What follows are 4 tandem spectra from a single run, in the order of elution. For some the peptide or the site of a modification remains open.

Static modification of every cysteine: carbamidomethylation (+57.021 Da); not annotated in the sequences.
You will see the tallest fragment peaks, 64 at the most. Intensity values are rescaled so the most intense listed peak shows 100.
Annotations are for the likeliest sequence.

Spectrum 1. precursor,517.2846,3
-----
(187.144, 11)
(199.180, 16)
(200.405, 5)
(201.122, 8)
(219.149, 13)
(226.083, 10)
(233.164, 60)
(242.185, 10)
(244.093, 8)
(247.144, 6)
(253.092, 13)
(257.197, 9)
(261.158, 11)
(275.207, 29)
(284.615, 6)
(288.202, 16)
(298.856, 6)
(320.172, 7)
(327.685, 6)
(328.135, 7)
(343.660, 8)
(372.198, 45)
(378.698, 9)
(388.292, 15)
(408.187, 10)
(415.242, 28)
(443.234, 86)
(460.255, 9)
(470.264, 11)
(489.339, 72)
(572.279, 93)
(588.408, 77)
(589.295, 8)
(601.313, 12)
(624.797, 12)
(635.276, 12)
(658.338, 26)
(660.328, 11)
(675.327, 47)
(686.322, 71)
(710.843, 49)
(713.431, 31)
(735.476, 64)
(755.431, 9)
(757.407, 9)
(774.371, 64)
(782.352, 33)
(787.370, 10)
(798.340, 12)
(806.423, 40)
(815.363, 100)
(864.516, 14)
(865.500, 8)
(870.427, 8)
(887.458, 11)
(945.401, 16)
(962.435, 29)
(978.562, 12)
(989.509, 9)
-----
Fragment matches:
mz,ion
201.122,VT internal
219.149,FV-CO internal
226.083,EN-H2O internal
242.185,IK internal
244.093,EN internal
247.144,FV internal
257.197,y2-H2O
275.207,y2
343.660,b6 2+
372.198,b3
388.292,y3
408.187,b7 2+
415.242,a4
443.234,b4
489.339,y4
572.279,b5
588.408,y5
686.322,b6
735.476,y6
787.370,a7
798.340,b7-NH3
815.363,b7
864.516,y7
945.401,b8-NH3
962.435,b8
978.562,y8
Interpretation: RTNAENEFVTIKK (0.80) or [Carbamyl]-RTAAENEFVTLKK (0.10)
More than one sequence is compatible with the scan.
Observed mass: 1548.832 Da

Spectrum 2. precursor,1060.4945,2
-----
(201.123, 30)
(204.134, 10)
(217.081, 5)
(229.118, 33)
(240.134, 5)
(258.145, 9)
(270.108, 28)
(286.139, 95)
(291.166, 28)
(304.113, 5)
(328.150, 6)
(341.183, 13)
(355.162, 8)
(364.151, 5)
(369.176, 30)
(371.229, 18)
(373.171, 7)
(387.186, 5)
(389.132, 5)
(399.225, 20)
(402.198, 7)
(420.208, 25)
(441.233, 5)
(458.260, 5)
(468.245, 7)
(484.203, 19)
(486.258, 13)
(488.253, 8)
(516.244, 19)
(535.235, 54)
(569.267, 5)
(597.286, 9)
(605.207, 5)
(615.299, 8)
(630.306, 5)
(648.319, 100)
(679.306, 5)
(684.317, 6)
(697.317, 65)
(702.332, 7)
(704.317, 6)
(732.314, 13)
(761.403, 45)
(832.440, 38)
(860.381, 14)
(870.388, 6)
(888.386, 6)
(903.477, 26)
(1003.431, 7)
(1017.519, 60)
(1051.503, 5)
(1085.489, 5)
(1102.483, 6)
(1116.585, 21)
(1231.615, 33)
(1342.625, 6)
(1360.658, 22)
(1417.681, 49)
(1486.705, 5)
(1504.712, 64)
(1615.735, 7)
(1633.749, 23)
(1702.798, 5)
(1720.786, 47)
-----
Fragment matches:
mz,ion
201.123,a2
204.134,y2
217.081,SE internal
229.118,b2
258.145,a3
286.139,b3
291.166,y3
304.113,SES internal
371.229,a4
387.186,GLSE internal
389.132,SGED internal
399.225,b4
402.198,y4-H2O
420.208,y4
458.260,a5
468.245,b5-H2O
486.258,b5
535.235,y5
597.286,b6-H2O
615.299,b6
630.306,y6-H2O
648.319,y6
684.317,b7-H2O
702.332,b7
761.403,y7
832.440,y8
870.388,b9-H2O
888.386,b9
903.477,y9
1017.519,y10
1102.483,b11
1116.585,y11
1231.615,y12
1360.658,y13
1417.681,y14
1486.705,y15-H2O
1504.712,y15
1615.735,y16-H2O
1633.749,y16
1720.786,y17
Interpretation: DLGLSESGEDVNAAILDESGK at M+1 (0.90)
Explained intensity: 77%
Observed mass: 2118.974 Da (M+1 peak)

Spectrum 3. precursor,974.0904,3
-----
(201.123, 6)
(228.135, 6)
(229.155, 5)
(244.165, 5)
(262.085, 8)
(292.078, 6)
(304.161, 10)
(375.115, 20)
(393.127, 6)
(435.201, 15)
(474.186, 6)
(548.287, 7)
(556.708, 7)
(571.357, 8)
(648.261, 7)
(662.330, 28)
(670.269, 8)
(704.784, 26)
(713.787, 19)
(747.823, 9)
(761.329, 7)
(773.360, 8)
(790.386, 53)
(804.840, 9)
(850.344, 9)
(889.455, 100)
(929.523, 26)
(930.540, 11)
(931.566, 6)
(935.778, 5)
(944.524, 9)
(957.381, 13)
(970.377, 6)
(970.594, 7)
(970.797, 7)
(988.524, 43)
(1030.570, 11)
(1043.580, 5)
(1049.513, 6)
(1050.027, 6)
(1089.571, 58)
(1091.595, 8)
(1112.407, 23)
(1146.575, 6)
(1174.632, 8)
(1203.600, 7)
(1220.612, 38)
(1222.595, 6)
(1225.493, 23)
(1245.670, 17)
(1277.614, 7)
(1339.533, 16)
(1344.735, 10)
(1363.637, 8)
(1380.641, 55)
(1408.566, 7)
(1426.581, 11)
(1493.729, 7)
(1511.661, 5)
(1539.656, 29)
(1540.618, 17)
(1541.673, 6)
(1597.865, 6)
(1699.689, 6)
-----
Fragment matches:
mz,ion
201.123,SL internal
228.135,IN internal
262.085,CT internal
292.078,CM internal
304.161,y2
375.115,CMT-H2O internal
393.127,CMT internal
435.201,y3
548.287,y4
556.708,b9 2+
662.330,y5
670.269,b11 2+
704.784,b12-H2O 2+
713.787,b12 2+
761.329,b13-H2O 2+
773.360,y6-NH3
790.386,y6
850.344,b14 2+
889.455,y7
957.381,b16-H2O 2+
988.524,y8
1089.571,y9
1112.407,b9
1220.612,y10
1225.493,b10
1339.533,b11
1380.641,y11
1408.566,b12-H2O
1426.581,b12
1493.729,y12
1511.661,a13
1539.656,b13
1699.689,b14
Interpretation: MGFCTDREDINSLCMTVVQNLMER at M+1 (0.90)
Explained intensity: 73%
Observed mass: 2919.249 Da (M+1 peak)

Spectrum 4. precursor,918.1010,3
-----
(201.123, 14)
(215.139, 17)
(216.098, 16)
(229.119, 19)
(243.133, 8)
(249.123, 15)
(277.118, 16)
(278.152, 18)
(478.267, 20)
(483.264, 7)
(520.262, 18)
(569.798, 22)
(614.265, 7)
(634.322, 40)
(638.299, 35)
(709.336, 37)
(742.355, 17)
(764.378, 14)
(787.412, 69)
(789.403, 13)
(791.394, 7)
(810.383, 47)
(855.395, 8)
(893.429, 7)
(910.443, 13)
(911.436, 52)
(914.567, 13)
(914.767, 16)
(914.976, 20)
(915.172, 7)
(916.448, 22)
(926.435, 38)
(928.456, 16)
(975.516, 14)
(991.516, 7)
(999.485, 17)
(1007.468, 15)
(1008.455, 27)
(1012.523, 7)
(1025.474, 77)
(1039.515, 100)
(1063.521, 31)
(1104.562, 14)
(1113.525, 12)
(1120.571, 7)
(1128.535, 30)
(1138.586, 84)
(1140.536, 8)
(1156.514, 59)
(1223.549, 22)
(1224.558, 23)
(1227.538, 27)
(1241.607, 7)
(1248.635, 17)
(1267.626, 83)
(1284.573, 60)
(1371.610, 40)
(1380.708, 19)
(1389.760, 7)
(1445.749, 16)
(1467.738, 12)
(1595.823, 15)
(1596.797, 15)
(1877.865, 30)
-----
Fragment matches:
mz,ion
201.123,LS internal
215.139,EL-CO internal
216.098,NT internal
229.119,VE internal
243.133,EL internal
249.123,a2
277.118,b2
278.152,y2
478.267,y4
520.262,b10 2+
569.798,b11 2+
634.322,b12 2+
638.299,y5
709.336,y6
789.403,b16-H2O 2+
810.383,y7
855.395,b8
893.429,y8-H2O
911.436,y8
926.435,b9
1007.468,y9-H2O
1008.455,y9-NH3
1025.474,y9
1039.515,b10
1120.571,b11-H2O
1128.535,b22-H2O 2+
1138.586,b11
1156.514,y10
1227.538,y11
1267.626,b12
1284.573,y12
1371.610,y13
1380.708,b13
1467.738,b14
1595.823,b16
Interpretation: FEALAAHDALVELSGAMNTTACSLMK at M+1 (0.90)
Explained intensity: 70%
Observed mass: 2751.281 Da (M+1 peak)

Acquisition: Derived from Homo sapiens. Conditions of this sample: material: cell lysate tryptic digest; method: 1D RP UHPLC-MS/MS, 240 min gradient. Cleaved with trypsin. Spectra were acquired by HCD fragmentation.